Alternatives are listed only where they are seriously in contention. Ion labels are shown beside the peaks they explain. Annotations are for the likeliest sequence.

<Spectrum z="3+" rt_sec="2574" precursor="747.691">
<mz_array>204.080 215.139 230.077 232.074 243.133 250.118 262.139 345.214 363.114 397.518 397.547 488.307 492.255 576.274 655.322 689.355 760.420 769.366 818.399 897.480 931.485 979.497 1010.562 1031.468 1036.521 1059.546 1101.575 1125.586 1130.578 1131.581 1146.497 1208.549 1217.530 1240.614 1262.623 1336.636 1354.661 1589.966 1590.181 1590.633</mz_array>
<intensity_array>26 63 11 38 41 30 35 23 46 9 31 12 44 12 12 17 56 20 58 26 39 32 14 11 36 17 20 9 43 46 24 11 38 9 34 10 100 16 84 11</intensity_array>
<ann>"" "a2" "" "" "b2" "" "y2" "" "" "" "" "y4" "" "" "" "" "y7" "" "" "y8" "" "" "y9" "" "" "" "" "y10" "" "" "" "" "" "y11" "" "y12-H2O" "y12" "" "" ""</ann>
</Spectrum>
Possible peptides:
1) LENDTTNVNDDLHGSQLIDK (confidence 90%)
Chemical formula: C92H149N27O38
Explained intensity: 31%
Bond coverage: 9 of 19
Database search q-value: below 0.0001
Further peaks fit a co-eluting peptide: C[+57.0215]AMAQIEIGQSER (2+, m/z 746.85): b2 232.074, b3 363.114, y5 576.274, y6 689.355, y7 818.399, y8 931.485, y9 1059.546, y10 1130.578

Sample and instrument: The biological source of the sample is Schistosoma mansoni. Proteins were subjected to digestion with trypsin. The measurements were made on Q Exactive HF.